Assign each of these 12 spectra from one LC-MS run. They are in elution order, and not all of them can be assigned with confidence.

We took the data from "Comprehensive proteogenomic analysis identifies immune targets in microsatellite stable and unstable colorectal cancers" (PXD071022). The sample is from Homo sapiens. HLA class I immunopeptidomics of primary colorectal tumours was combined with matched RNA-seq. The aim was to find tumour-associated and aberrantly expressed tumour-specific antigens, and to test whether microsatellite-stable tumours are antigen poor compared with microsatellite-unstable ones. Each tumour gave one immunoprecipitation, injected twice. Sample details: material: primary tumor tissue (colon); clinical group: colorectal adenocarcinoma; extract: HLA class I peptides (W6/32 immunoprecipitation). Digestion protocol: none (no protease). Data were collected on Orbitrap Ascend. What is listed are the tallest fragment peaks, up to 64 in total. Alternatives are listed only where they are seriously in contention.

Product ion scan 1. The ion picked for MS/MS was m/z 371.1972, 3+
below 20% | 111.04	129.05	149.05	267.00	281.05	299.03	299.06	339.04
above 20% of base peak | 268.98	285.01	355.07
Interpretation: HHHALQQQL
Probability correct: 0.60
Interpreted peaks: none

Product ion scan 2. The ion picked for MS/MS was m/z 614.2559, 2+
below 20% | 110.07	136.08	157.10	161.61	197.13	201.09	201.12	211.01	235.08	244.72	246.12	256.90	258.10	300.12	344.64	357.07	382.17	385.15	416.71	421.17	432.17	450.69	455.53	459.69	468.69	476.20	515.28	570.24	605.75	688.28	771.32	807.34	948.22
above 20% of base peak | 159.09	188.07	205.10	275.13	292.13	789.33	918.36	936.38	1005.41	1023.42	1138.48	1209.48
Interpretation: HHSENTTESW
Probability correct: 0.90
Chemical formula: C51H70N16O20
Species: Homo sapiens
Interpreted peaks: 110.07 Imm-H, 159.09 Imm-W, 205.10 y1, 275.13 b2, 292.13 y2, 344.64 b6-H2O++, 421.17 y3, 459.69 b8-H2O++, 468.69 b8++, 688.28 b6-H2O, 789.33 b7-H2O, 807.34 b7, 936.38 b8, 1005.41 b9-H2O, 1023.42 b9

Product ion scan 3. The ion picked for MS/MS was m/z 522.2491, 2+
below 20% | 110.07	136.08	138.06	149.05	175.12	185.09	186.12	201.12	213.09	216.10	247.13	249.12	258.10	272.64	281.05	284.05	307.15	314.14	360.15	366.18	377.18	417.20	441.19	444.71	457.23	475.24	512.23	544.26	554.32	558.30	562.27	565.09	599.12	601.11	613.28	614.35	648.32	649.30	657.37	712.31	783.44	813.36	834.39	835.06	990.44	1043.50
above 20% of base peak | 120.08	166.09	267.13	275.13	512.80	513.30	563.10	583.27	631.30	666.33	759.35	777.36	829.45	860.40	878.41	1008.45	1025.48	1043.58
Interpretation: HHSISSQTF
Probability correct: 0.99
Chemical formula: C45H66N14O15
Species: Homo sapiens
Interpreted peaks: 110.07 Imm-H, 120.08 Imm-F, 166.09 y1, 201.12 int(SI), 216.10 int(SQ), 247.13 a2, 249.12 y2-H2O, 267.13 y2, 272.64 b5-H2O++, 275.13 b2, 377.18 y3-H2O, 444.71 y8-H2O++, 457.23 b4-H2O, 475.24 b4, 544.26 b5-H2O, 562.27 b5, 631.30 b6-H2O, 649.30 b6, 759.35 b7-H2O, 777.36 b7, 860.40 b8-H2O, 878.41 b8

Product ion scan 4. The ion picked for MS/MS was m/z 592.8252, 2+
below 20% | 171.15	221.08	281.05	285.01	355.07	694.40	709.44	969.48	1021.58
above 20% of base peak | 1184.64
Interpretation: VVYERVRTY
Probability correct: 0.60
Interpreted peaks: 171.15 a2, 694.40 y5, 969.48 y7-NH3, 1184.64 prec

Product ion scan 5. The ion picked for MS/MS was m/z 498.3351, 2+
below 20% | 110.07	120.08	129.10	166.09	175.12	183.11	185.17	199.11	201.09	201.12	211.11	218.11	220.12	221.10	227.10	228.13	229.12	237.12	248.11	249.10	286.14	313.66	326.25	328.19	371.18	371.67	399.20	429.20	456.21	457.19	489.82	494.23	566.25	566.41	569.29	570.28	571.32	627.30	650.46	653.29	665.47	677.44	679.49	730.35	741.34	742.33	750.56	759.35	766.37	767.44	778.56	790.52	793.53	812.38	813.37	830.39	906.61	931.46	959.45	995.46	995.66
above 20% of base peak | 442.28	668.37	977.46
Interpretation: KPKVIIVQA
Probability correct: 0.90
Chemical formula: C47H86N12O11
Interpreted peaks: 201.09 y2-NH3, 218.11 y2, 489.82 prec-NH3++, 566.41 b5, 679.49 b6, 750.56 a7, 778.56 b7, 906.61 b8, 995.66 prec
Looks chimeric with: EVVPEPVAR, charge 2, m/z 498.28; its peaks: 175.12 y1, 229.12 b2, 328.19 b3, 442.28 y4, 571.32 y5, 668.37 y6, 767.44 y7

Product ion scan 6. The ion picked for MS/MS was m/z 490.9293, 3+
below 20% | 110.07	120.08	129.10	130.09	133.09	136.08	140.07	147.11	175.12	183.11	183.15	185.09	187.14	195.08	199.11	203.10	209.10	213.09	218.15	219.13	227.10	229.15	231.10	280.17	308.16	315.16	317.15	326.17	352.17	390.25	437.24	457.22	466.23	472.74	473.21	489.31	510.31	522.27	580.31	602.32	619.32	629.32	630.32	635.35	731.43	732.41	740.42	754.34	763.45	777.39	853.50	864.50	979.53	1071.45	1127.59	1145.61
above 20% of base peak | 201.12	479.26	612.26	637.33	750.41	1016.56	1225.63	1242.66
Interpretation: EVPEYLNHVSKR
Probability correct: 0.99
Chemical formula: C65H103N19O20
Species: Homo sapiens
Interpreted peaks: 110.07 Imm-H, 136.08 Imm-Y, 175.12 y1, 201.12 a2, 308.16 b3-H2O, 326.17 b3, 390.25 y3, 489.31 y4, 740.42 y6, 853.50 y7, 1016.56 y8, 1127.59 y9-H2O, 1145.61 y9, 1225.63 y10-NH3, 1242.66 y10
Looks chimeric with: HAAELIKTV, charge 2, m/z 491.29; its peaks: 209.10 b2, 219.13 y2, 522.27 b5, 635.35 b6, 763.45 b7, 864.50 b8

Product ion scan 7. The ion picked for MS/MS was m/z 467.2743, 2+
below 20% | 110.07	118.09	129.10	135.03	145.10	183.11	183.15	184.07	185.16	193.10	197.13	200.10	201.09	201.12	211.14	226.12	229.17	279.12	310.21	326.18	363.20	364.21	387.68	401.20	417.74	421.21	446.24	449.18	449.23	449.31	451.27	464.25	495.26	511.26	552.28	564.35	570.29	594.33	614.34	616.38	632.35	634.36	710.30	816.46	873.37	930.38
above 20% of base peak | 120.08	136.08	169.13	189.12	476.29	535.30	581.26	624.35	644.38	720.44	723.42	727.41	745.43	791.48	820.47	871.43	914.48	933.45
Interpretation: LPAPPPATAV
Probability correct: 0.99
Chemical formula: C44H72N10O12
Species: Homo sapiens
Interpreted peaks: 118.09 y1, 183.15 a2, 189.12 y2, 211.14 b2, 363.20 int(PAPP), 464.25 int(PPPAT), 476.29 b5, 616.38 a7, 634.36 y7-H2O, 644.38 b7, 727.41 b8-H2O, 745.43 b8, 816.46 b9

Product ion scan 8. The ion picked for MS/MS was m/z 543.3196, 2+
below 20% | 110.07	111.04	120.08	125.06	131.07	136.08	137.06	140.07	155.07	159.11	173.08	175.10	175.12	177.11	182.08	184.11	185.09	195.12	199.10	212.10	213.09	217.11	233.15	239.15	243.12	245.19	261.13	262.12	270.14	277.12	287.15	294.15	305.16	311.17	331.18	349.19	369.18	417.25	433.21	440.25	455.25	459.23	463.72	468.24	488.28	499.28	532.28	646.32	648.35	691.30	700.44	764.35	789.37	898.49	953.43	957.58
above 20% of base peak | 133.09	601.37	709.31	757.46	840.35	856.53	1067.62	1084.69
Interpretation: QTVGVIAIER
Probability correct: 0.99
Chemical formula: C47H84N14O15
Species: Homo sapiens
Interpreted peaks: 175.12 y1, 212.10 b2-H2O, 213.09 b2-NH3, 311.17 b3-H2O, 369.18 b4-NH3, 417.25 y3, 468.24 b5-NH3, 488.28 y4, 601.37 y5, 700.44 y6, 757.46 y7, 856.53 y8, 957.58 y9

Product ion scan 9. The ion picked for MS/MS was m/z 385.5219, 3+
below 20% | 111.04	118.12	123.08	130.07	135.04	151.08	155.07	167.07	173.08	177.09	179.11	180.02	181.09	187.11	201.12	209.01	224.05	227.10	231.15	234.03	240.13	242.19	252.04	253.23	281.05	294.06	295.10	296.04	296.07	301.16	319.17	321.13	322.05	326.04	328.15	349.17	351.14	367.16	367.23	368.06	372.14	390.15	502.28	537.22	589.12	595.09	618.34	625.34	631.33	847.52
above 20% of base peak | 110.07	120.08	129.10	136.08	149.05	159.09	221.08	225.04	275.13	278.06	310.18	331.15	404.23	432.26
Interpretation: HHDFWGSRL
Probability correct: 0.95
Chemical formula: C53H71N17O13
Species: Homo sapiens
Interpreted peaks: 110.07 Imm-H, 120.08 Imm-F, 159.09 Imm-W, 275.13 b2, 301.16 y5-NH3++, 372.14 b3-H2O, 390.15 b3, 432.26 y4, 537.22 b4, 618.34 y5

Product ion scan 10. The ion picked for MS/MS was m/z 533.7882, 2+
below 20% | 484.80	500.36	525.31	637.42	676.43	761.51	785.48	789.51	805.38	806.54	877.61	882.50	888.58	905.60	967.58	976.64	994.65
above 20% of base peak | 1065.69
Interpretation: VHFPDPNKL
Probability correct: 0.60
Interpreted peaks: none

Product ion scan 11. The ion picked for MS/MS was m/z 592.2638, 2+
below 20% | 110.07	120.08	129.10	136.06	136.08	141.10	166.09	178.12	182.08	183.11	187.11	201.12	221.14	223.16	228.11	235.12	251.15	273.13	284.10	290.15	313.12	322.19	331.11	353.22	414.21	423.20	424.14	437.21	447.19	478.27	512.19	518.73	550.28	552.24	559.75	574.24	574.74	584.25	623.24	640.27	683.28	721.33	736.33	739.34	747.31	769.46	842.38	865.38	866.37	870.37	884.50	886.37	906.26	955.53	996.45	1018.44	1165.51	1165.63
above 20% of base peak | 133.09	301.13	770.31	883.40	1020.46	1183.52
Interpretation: YHISMDDRF
Probability correct: 0.99
Chemical formula: C52H74N14O16S
Species: Homo sapiens
Interpreted peaks: 110.07 Imm-H, 120.08 Imm-F, 136.08 Imm-Y, 166.09 y1, 183.11 int(IS-H2O), 201.12 int(IS), 223.16 int(HI-CO), 251.15 int(HI), 273.13 a2, 301.13 b2, 322.19 y2, 414.21 b3, 437.21 y3, 552.24 y4, 683.28 y5, 747.31 b6, 770.31 y6, 865.38 y7-H2O, 866.37 y7-NH3, 883.40 y7, 1018.44 b8, 1020.46 y8, 1183.52 prec

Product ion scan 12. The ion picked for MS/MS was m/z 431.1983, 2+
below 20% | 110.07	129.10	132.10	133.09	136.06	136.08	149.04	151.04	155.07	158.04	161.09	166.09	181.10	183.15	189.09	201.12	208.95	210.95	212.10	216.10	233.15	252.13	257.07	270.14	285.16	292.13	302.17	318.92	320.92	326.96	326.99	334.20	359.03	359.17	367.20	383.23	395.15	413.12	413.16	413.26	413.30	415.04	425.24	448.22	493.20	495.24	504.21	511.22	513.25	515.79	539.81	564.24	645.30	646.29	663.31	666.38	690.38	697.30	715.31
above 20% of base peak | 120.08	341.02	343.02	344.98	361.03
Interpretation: GPGFGPGSW
Probability correct: 0.90
Chemical formula: C41H52N10O11
Species: Homo sapiens
Interpreted peaks: 120.08 Imm-F, 212.10 b3, 292.13 y2, 359.17 b4, 495.24 b6-H2O, 513.25 b6